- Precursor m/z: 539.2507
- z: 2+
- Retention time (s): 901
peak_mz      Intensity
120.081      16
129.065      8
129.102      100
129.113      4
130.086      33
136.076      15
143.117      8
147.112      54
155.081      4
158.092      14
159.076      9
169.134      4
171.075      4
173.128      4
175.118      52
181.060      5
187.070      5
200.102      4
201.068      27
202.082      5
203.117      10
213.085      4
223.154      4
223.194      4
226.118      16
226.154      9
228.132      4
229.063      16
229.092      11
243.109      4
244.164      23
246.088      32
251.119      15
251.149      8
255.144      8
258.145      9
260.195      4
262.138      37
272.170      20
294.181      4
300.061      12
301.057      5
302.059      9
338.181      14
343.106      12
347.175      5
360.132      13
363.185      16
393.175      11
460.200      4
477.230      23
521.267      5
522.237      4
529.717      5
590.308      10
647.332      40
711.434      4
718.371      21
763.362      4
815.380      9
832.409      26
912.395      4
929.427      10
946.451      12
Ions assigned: y1 +K (147.112); y3 +SE (363.185); y4 +N (477.230); y5 +L (590.308); y6 +G (647.332); y7 +A (718.371); y8 +N (832.409); y9 +N (946.451); b2 +MN (246.088); b3 +N (360.132); y1-H2O (129.102); y1-NH3 (130.086); y2-H2O (258.145); y4-NH3 (460.200); y8-NH3 (815.380); y9-NH3 (929.427); b2-NH3 (229.063); b3-NH3 (343.106); int. NAG (243.109)
Candidates, best first:
* MNNAGLNSEK: 99%
Chemical formula: C42H72N14O17S
Theoretical neutral mass: 1076.4921 Da
Explained intensity: 50%
Cleavages seen: 8 of 9
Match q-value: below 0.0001
From protein: Bleomycin hydrolase (Blmh, Q8R016)
Residues: 1-10
Observed mass: 1076.487 Da

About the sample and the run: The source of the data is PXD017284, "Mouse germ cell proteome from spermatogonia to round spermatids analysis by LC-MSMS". This sample is of Mus musculus origin. Sample conditions: material: male germ cells; fraction: fraction 1. Peptides were generated by digestion with trypsin. Fragmentation by HCD; spectra measured on Q Exactive HF.